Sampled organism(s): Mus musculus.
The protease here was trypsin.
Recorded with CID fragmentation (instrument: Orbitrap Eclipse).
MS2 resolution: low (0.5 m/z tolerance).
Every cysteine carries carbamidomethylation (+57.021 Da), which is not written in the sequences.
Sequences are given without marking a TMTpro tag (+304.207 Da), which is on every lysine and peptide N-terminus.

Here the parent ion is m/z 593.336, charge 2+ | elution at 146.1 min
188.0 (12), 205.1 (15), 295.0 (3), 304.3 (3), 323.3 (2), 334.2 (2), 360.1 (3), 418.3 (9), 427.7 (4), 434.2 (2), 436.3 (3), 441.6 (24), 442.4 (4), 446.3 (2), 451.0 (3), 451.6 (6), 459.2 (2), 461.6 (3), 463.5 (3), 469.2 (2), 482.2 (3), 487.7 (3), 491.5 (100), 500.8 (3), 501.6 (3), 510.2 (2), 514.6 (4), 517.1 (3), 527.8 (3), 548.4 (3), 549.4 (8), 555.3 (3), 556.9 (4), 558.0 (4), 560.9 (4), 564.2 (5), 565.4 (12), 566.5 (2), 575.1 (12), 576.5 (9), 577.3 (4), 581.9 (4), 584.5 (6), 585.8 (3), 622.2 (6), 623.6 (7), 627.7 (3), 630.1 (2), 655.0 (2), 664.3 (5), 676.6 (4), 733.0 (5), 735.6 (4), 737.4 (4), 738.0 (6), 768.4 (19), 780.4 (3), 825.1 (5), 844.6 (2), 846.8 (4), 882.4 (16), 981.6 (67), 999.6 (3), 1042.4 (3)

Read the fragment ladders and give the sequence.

Since the precursor at m/z 593.336 has charge 2+, its neutral mass is 1184.657 Da.

y ions in order from the C-terminus, measured from water plus a proton (19.018):
y1 205.1: +186.1 = W
y ion 564.2: +359.1 = residues not identified by this step
y ion 768.4: +204.2 = a gap that may be F + G, or G + M(+15.99) (this step gives no order)
The whole peptide (MH+) lies 417.3 above the last y ion, matching L/I with the terminal +304.21

In the b series, reading runs from the N-terminus and begins at a proton (1.007):
b1 418.3: +417.3 = L/I with the terminal +304.21
b2 565.4: +147.1 = F
b ion 882.4: +317.0 = a gap that may be M + W (this step gives no order)
b ion 981.6: +99.2 = V
Interval from the last b ion to the full peptide (MH+ less H2O): 186.1 = W

Between the cleavages of b 565.4 and y 564.2, by the precursor mass: 57.1 = G
Between the cleavages of b 882.4 and y 564.2, by the precursor mass: 259.9 = a gap that may be E + M, or F + L/I, or L/I + M(+15.99), or P + Y (this step gives no order)

What the steps support is LFG{259.9}VW; they leave the rest open. L stands for leucine or isoleucine, which have the same mass.

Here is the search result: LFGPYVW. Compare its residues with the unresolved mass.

259.9 = PY (calculated 260.116)
Its calculated mass is 1184.655 Da, and the precursor gives 1184.657.

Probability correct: 95%
Assigned peaks: y1 = 205.1; y4 = 564.2; y6 = 768.4; b1 = 418.3; b2 = 565.4; b5 = 882.4; b6 = 981.6; y1-NH3 = 188.0; b2 isotope = 566.5